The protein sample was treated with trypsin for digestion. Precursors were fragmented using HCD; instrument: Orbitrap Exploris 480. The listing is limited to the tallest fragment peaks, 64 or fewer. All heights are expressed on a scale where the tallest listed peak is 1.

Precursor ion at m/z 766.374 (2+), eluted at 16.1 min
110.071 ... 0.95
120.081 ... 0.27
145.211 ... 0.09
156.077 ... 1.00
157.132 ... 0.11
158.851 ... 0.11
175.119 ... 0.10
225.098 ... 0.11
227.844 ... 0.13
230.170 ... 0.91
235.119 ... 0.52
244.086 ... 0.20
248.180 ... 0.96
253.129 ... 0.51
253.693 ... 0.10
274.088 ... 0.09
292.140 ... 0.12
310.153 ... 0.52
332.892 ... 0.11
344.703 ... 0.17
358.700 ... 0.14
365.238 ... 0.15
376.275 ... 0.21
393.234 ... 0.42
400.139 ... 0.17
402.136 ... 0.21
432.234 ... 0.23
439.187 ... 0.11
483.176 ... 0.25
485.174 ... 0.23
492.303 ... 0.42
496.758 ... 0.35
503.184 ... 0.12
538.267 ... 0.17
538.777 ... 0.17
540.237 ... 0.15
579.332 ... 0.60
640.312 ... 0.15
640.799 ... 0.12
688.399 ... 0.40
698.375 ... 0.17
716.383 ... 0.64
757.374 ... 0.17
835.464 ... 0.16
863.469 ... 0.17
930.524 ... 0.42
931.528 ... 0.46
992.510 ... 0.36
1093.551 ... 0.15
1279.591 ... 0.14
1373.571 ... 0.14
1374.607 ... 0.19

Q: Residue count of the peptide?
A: Number of residues: 11.

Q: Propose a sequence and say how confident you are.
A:
1) [+229.1629]-YVSHFETEGPH: 0.99

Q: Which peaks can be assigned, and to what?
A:
110.071  imm H
120.081  imm F
156.077  y1
225.098  int SH
230.170  cleaved tag
235.119  y2-H2O
253.129  y2
292.140  y3-H2O
310.153  y3
365.238  a1
393.234  b1
432.234  b5^2+
439.187  y4
492.303  b2
496.758  b6^2+
538.267  b7-H2O^2+
540.237  y5
579.332  b3
640.312  b9^2+
688.399  a4
698.375  b4-H2O
716.383  b4
757.374  p-H2O^2+
835.464  a5
863.469  b5
992.510  b6
1093.551  b7
1279.591  b9

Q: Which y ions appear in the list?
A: y1, y2, y3, y4 and y5.

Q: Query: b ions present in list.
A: b1, b2, b3, b4, b5, b6, b7 and b9.

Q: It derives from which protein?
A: Complement C4-A (C4A, P0C0L4), residues 1511 to 1521; number of other genes with the same peptide: 1.

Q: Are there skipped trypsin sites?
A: Count: 0.